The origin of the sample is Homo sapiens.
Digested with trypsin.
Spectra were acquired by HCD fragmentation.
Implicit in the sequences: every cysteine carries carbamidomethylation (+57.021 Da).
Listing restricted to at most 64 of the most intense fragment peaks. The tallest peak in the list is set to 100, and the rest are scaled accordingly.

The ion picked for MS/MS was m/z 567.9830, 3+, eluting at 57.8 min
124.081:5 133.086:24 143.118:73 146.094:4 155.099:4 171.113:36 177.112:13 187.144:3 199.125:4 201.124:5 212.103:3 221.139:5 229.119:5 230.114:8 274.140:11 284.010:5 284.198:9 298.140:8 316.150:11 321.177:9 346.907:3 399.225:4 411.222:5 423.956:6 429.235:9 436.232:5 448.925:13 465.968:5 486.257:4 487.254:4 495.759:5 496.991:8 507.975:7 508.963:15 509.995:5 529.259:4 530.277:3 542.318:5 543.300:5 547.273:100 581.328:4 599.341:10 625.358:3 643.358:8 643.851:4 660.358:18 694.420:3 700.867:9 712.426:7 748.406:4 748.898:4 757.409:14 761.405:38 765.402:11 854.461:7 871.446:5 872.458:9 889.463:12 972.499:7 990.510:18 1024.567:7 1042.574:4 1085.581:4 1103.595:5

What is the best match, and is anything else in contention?
1. GILDSLLTQTLPESSK (0.99)

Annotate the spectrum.
321.177 is y3 | 547.273 is y5 | 274.140 is y5 2+ | 660.358 is y6 | 761.405 is y7 | 889.463 is y8 | 990.510 is y9 | 495.759 is y9 2+ | 1103.595 is y10 | 171.113 is b2 | 284.198 is b3 | 399.225 is b4 | 486.257 is b5 | 599.341 is b6 | 712.426 is b7 | 1042.574 is b10 | 529.259 is y5-H2O | 871.446 is y8-H2O | 436.232 is y8-H2O 2+ | 972.499 is y9-H2O | 1085.581 is y10-H2O | 543.300 is y10-H2O 2+ | 643.358 is y12-H2O 2+ | 643.851 is y12-NH3 2+ | 700.867 is y13-H2O 2+ | 757.409 is y14-H2O 2+ | 581.328 is b6-H2O | 694.420 is b7-H2O | 1024.567 is b10-H2O | 143.118 is a2 | 201.124 is int(SL) | 212.103 is int(TQ-H2O) | 229.119 is int(LD) | 230.114 is int(TQ) | 298.140 is int(LDS-H2O) | 316.150 is int(LDS) | 429.235 is int(ILDS)